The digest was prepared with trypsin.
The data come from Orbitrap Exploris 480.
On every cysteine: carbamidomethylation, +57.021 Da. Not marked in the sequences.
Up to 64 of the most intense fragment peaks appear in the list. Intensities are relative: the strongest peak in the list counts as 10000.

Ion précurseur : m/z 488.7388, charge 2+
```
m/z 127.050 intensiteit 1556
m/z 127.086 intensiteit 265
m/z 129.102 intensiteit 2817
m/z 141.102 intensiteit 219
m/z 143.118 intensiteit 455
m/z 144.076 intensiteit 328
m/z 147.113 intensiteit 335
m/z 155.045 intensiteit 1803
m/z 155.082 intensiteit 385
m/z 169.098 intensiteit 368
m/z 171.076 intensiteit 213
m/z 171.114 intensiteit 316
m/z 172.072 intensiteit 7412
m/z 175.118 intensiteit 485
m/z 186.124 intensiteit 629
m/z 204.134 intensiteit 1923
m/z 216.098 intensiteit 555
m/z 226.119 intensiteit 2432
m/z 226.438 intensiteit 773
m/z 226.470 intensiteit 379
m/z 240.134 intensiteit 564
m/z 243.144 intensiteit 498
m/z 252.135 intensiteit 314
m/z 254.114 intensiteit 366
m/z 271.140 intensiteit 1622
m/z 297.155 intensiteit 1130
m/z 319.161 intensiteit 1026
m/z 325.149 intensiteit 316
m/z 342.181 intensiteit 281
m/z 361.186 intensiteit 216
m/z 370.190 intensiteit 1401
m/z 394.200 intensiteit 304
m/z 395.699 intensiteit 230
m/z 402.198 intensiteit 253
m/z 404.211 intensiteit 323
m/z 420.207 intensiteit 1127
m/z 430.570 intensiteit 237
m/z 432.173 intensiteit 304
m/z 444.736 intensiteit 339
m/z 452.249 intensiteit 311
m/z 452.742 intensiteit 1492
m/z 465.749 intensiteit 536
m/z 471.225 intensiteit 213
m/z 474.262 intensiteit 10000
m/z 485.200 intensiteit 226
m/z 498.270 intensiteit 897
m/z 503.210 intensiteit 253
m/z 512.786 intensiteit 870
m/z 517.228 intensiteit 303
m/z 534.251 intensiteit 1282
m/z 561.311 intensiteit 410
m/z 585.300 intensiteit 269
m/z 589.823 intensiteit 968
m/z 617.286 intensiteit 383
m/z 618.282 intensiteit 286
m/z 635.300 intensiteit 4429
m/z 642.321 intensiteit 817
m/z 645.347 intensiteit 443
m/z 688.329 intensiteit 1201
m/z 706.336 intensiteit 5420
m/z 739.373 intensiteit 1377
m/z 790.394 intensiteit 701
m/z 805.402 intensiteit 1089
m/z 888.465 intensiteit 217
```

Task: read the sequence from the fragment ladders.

From precursor m/z 488.7388 and charge 2+, the neutral mass comes to 975.463 Da.

y series, reading in from the C-terminus, initial value water plus a proton (19.018):
y1 147.113: +128.095 = K
y2 204.134: +57.021 = G
y3 319.161: +115.027 = D
y4 420.207: +101.046 = T
y5 534.251: +114.044 = N
y6 635.300: +101.049 = T
y7 706.336: +71.036 = A
y8 805.402: +99.066 = V
Gap between the last y ion and the whole peptide (MH+): 171.07 = maybe G + N; order not shown

b series, reading in from the N-terminus, initial value a proton (1.007):
b2 172.072: +171.065 = maybe G + N; order not shown
b3 271.140: +99.068 = V
b4 342.181: +71.041 = A

Together the steps give [171.065 Da]VATNTDGK, with each open stretch written as its mass.

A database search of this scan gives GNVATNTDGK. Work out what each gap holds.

- GN: calculated 171.064, observed 171.065
The peptide's calculated mass is 975.462 Da.

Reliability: very strong, 99%
Identified fragments: {"b2": 172.07, "y7": 706.34, "y6": 635.30, "y1-H2O": 129.10, "y2": 204.13, "b2-NH3": 155.05, "b3": 271.14, "y5": 534.25, "y7-H2O": 688.33, "y4": 420.21, "y8": 805.40, "y3": 319.16, "y2-H2O": 186.12, "internal TN": 216.10, "a3": 243.14, "internal VA-CO": 143.12, "y6-H2O": 617.29, "b3-NH3": 254.11, "y1": 147.11, "a2": 144.08, "internal VA": 171.11, "b4-NH3": 325.15, "internal TNTD": 432.17, "y8-H2O++": 394.20, "y5-NH3": 517.23, "b4": 342.18, "y4-H2O": 402.20}